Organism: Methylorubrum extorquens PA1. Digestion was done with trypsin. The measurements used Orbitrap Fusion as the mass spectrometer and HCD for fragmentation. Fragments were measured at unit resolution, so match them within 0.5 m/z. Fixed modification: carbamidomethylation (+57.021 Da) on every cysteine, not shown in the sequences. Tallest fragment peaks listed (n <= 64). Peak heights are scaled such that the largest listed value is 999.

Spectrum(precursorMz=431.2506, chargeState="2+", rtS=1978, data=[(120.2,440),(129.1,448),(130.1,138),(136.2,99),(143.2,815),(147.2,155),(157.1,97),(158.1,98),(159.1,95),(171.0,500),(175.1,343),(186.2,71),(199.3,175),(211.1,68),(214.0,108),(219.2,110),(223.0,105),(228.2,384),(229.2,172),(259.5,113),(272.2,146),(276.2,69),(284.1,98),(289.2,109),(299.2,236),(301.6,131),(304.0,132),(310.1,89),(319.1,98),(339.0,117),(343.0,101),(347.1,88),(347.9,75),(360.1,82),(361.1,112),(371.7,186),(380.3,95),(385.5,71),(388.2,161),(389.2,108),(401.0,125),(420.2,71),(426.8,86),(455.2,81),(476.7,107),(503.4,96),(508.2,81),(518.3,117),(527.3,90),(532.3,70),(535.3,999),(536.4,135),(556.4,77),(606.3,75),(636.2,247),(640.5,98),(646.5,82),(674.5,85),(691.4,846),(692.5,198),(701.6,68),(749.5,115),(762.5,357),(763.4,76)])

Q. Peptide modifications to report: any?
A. No.

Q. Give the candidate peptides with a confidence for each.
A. VAGVFVNR (confidence 0.99)

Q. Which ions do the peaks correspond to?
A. imm(F) (120.2), a2 (143.2), y1-H2O (157.1), y1-NH3 (158.1), b2 (171.0), y1 (175.1), b3 (228.2), y2 (289.2), y3 (388.2), y4-NH3 (518.3), y4 (535.3), y4 isotope (536.4), b6-NH3 (556.4), y6 (691.4), y6 isotope (692.5), y7 (762.5), y7 isotope (763.4)

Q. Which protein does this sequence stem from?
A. Endolytic murein transglycosylase (mltG, A0A1P8QKY2), residues 263 to 270; number of other genes with the same peptide: 1.